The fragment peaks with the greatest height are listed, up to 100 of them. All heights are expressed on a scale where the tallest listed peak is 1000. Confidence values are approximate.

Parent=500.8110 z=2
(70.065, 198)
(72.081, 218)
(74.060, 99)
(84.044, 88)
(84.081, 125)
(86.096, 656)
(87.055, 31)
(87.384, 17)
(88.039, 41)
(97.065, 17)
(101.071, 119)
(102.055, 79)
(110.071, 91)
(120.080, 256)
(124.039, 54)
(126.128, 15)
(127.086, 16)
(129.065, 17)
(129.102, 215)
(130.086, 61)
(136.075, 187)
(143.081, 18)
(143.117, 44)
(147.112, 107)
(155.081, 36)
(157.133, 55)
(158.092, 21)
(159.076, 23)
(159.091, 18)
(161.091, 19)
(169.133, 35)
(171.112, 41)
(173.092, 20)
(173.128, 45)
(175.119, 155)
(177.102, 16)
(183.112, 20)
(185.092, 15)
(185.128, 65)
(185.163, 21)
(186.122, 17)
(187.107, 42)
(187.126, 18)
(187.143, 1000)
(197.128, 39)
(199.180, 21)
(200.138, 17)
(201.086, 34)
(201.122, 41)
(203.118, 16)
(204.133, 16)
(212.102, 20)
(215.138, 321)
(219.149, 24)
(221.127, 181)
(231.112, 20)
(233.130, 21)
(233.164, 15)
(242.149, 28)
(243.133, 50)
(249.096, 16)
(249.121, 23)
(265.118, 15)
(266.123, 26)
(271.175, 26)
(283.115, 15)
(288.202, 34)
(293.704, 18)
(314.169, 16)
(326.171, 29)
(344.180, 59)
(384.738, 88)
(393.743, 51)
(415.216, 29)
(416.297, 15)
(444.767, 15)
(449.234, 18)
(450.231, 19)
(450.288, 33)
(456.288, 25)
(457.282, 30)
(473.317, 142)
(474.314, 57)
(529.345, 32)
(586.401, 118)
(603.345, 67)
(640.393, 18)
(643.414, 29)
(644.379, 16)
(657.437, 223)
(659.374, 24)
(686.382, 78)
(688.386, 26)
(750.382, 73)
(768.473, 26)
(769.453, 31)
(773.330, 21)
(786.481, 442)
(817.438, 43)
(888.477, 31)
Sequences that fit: {"TLEALGLKR": 0.98}
Modifications: none
Elemental formula: C44H81N13O13
Calculated mass: 999.6077 Da
Matched intensity: 58%
Fragment ions: y1 at 175.119; y3 at 416.297; y4 at 473.317; y5 at 586.401; y5²⁺ at 293.704; y6 at 657.437; y7 at 786.481; y7²⁺ at 393.743; y8²⁺ at 450.288; b2 at 215.138; b3 at 344.180; b4 at 415.216; y1-NH3 at 158.092; y4-NH3 at 456.288; y7-H2O at 768.473; y7-NH3 at 769.453; y7-H2O²⁺ at 384.738; b2-H2O at 197.128; b3-H2O at 326.171; a1 at 74.060; a2 at 187.143; LG-CO internal at 143.117; AL-CO internal at 157.133; LG internal at 171.112; EA-CO internal at 173.092; AL internal at 185.128; EA internal at 201.086; ALG internal at 242.149; LE internal at 243.133; LEA internal at 314.169; E-H2O immonium at 84.044; K-NH3 immonium at 84.081; L/I immonium at 86.096; E immonium at 102.055

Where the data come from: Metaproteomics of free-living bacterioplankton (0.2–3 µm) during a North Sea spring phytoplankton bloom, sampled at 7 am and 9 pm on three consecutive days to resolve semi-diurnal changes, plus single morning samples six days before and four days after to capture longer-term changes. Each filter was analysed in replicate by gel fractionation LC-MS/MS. Recorded for this sample: organism: bacterioplankton community (unclassified bacteria); material: seawater, 0.2-3 µm filter fraction (free-living bacteria); setting: coastal North Sea, 1 m depth, spring phytoplankton bloom; time: sampling day 7; time of day: 9 pm (late); fraction: gel slice 19. Digestion was done with trypsin. Run on Q Exactive, fragmented with HCD.